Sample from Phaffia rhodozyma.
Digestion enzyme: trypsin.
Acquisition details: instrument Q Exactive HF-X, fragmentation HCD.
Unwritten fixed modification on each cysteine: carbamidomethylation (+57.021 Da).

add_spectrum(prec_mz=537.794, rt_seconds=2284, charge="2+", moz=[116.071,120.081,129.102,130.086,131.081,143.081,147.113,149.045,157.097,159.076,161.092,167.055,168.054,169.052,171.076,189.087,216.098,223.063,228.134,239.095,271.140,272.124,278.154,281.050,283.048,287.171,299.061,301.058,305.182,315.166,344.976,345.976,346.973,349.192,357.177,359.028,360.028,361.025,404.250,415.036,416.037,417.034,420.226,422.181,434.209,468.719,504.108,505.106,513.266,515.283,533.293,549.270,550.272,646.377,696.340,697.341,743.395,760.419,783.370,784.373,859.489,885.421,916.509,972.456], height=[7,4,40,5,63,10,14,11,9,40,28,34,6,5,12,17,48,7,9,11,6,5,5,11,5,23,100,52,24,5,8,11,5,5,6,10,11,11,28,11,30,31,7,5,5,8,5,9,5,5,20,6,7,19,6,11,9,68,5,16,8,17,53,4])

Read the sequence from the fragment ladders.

The precursor ion (m/z 537.794, charge 2+) has a neutral mass of 1073.573 Da.

The y-ion series, read from the C-terminus, with a start of 19.018 (water plus a proton):
y1 147.113: +128.095 = K
y3 305.182: +158.069 = a gap that could be A + S, or G + T
y4 404.250: +99.068 = V
y5 533.293: +129.043 = E
y6 646.377: +113.084 = L/I
y7 760.419: +114.042 = N
y8 859.489: +99.070 = V
y9 916.509: +57.020 = G
The gap from the last y ion to the whole peptide (MH+) is 158.07, which corresponds to a gap that could be A + S, or G + T

b series from the N-terminal end, starting value H+ (1.007):
b2 159.076: +158.069 = a gap that could be A + S, or G + T
b3 216.098: +57.022 = G
b4 315.166: +99.068 = V

Putting the steps together: [158.069 Da]GVNLEV[158.069 Da]K. This is not a full sequence. L stands for leucine or isoleucine, which have the same mass.

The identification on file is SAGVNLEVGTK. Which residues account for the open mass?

158.069 = SA (calculated 158.069)
158.069 = GT (calculated 158.069)
Peptide mass: 1073.572 Da (calculated).

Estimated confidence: 0.99
Assigned peaks:
- 129.102: y1-H2O
- 130.086: y1-NH3
- 131.081: a2
- 147.113: y1
- 159.076: b2
- 216.098: b3
- 228.134: internal AGV
- 271.140: internal GVN
- 287.171: y3-H2O
- 305.182: y3
- 315.166: b4
- 357.177: internal NLE
- 404.250: y4
- 515.283: y5-H2O
- 533.293: y5
- 646.377: y6
- 743.395: y7-NH3
- 760.419: y7
- 859.489: y8
- 916.509: y9
Likely also present: TSTSFEAAMK (2+), giving b2 189.087, y2 278.154, y3 349.192, y4 420.226, y5 549.270, y6 696.340, y7 783.370